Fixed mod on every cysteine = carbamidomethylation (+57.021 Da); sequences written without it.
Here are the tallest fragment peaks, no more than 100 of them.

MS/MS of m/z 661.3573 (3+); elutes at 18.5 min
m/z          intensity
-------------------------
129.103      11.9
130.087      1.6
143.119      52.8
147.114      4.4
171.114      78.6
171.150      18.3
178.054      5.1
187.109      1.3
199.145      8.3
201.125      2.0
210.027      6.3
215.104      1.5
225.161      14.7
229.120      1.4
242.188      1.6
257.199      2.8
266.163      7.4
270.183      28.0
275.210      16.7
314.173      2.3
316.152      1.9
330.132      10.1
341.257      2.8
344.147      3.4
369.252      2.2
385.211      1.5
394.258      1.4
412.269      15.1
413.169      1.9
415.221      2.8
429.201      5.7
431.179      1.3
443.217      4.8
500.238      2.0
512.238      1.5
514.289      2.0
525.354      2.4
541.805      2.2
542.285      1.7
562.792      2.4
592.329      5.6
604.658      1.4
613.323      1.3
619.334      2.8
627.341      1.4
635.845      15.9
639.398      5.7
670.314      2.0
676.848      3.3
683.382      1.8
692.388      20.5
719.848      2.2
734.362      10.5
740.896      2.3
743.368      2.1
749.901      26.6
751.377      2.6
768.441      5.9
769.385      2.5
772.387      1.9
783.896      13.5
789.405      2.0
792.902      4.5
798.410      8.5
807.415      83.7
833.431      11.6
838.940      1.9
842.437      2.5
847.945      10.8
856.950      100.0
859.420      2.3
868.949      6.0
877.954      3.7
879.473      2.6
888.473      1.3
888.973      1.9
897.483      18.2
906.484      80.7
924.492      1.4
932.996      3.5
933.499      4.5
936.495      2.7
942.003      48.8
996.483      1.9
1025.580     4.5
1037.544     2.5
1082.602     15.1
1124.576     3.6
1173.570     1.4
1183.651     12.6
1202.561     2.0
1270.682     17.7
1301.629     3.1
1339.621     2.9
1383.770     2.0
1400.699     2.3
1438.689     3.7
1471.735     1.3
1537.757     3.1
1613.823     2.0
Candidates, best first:
1. VAVVDDLSTGKEENIHKK	0.99
Modifications: none
Error: +1.0 ppm
Explained intensity: 84%
Backbone bonds with an ion: 17 of 17
From protein: Putative UDP-glucose 4-epimerase (RmlB, Q1Q482)
Organism: Kuenenia stuttgartiensis
Labelled peaks: 129.103 [y1-H2O], 130.087 [y1-NH3], 143.119 [a2], 147.114 [y1], 171.114 [b2], 171.150 [internal VV-CO], 187.109 [internal VD-CO], 199.145 [internal VV], 201.125 [internal LS], 215.104 [internal VD], 229.120 [internal DL], 242.188 [a3], 257.199 [y2-H2O], 266.163 [internal HK], 270.183 [b3], 275.210 [y2], 314.173 [internal VVD], 316.152 [internal DLS], 330.132 [internal VDD], 341.257 [a4], 344.147 [internal DDL], 369.252 [b4], 385.211 [internal AVVD], 394.258 [y3-H2O], 412.269 [y3], 429.201 [internal VVDD], 431.179 [internal DDLS], 443.217 [internal VDDL], 525.354 [y4], 541.805 [y9 2+], 592.329 [y10 2+], 604.658 [y16 3+], 635.845 [y11 2+], 639.398 [y5], 683.382 [y12-H2O 2+], 692.388 [y12 2+], 740.896 [y13-H2O 2+], 749.901 [y13 2+], 768.441 [y6], 798.410 [y14-H2O 2+], 807.415 [y14 2+], 847.945 [y15-H2O 2+], 856.950 [y15 2+], 879.473 [y7-H2O], 897.483 [y7], 906.484 [y16 2+], 932.996 [y17-H2O 2+], 933.499 [y17-H2O 2+ isotope], 942.003 [y17 2+], 1025.580 [y8], 1082.602 [y9], 1183.651 [y10], 1270.682 [y11], 1383.770 [y12], 1613.823 [y14]

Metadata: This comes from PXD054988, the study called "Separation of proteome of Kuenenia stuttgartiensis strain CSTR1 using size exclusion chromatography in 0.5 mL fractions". The sample was sourced from Candidatus Kuenenia stuttgartensis. Recorded for this sample: run type: fraction series; strain: CSTR1; material: cell extract; extract: size exclusion fraction F17 (0.5 mL); fraction: F17. Digestion enzyme: trypsin. Instrument: Orbitrap Fusion (fragmentation by HCD).